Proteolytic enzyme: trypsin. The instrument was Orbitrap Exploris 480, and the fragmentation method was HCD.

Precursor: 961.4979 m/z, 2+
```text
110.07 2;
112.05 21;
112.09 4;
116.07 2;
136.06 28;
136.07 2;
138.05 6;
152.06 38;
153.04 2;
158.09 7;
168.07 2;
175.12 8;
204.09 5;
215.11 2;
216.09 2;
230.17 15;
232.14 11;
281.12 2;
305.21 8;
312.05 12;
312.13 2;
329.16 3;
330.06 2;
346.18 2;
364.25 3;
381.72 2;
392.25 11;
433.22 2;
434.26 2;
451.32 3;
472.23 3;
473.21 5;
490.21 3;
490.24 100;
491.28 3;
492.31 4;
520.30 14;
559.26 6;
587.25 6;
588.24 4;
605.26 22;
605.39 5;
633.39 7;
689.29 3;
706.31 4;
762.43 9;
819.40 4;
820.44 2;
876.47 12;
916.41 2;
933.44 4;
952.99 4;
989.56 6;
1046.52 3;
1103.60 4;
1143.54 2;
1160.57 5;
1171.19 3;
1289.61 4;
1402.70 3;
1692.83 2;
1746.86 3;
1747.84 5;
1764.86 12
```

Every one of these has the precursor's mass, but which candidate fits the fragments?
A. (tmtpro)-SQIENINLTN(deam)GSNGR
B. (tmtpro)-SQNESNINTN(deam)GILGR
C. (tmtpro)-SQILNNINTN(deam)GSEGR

(tmtpro)-SQIENINLTN(deam)GSNGR, choice A.

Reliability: 99%
Peak annotations: 490.24 (y5), 605.26 (y6), 520.30 (b2), 876.47 (b5), 392.25 (b1), 232.14 (y2), 762.43 (b4), 305.21 (whole tag), 175.12 (y1), 633.39 (b3), 158.09 (y1-NH3), 587.25 (y6-H2O), 989.56 (b6), 1160.57 (y11), 473.21 (y5-NH3), 605.39 (a3), 1103.60 (b7), 706.31 (y7), 933.44 (y9), 1289.61 (y12), 588.24 (y6-NH3), 952.99 (parent-NH3²⁺), 112.09 (imm. R-NH3), 492.31 (a2), 819.40 (y8), 472.23 (y5-H2O), 329.16 (y3-NH3), 1402.70 (y13), 1046.52 (y10), 364.25 (a1), 689.29 (y7-NH3), 433.22 (y4), 215.11 (y2-NH3), 346.18 (y3), 916.41 (y9-NH3), 1143.54 (y11-NH3)